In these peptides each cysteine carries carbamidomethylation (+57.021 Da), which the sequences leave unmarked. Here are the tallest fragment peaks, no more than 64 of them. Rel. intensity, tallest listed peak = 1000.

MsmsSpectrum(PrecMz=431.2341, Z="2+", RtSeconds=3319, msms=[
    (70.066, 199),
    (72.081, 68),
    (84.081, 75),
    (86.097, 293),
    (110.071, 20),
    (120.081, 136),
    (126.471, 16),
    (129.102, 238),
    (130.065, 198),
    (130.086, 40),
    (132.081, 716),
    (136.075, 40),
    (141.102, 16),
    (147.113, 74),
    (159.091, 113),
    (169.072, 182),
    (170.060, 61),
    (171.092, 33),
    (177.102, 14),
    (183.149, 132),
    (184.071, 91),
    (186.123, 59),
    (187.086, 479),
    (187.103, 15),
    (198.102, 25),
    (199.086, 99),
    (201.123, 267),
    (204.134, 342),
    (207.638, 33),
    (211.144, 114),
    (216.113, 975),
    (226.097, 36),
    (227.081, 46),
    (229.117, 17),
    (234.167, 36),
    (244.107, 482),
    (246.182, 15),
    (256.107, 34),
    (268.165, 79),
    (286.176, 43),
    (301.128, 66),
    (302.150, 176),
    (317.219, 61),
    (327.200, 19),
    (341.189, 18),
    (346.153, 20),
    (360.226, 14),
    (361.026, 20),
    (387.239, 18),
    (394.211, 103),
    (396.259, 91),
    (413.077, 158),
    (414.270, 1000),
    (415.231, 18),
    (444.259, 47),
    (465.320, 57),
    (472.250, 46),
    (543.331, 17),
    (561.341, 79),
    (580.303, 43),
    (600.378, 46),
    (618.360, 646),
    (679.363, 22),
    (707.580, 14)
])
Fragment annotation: y1 147.113 | y2 204.134 | y3 317.219 | y4 414.270 | y4^2+ 207.638 | y5 561.341 | y6 618.360 | b2 244.107 | b3 301.128 | y1-H2O 129.102 | y1-NH3 130.086 | y2-H2O 186.123 | y4-H2O 396.259 | y7-NH3^2+ 394.211 | b2-H2O 226.097 | a2 216.113 | internal PL-CO 183.149 | internal PL 211.144 | internal PLG 268.165 | internal GFP 302.150 | internal GFPL 415.231 | imm P 70.066 | imm K-NH3 84.081 | imm L/I 86.097 | imm F 120.081 | imm W 159.091
Peptide call: GWGFPLGK
ID confidence: almost certain
Mods: none
Theoretical neutral mass: 860.4545 Da
Explained intensity: 65%
Cleavages seen: 6 of 7
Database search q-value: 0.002
Species: Sordaria macrospora
Precursor neutral mass: 860.454 Da
Specificity: one end was not made by the enzyme
Order taken from the database: G1-W2

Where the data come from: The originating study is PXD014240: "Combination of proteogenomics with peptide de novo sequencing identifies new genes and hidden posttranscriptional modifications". Derived from Sordaria macrospora. Sample details: strain: R19027 (wild type); genotype: wild type; genome: PRJNA391581; material: mycelium; time: 7 days; medium: BMM liquid medium; method: trypsin digestion, pH 8. Protease used: trypsin.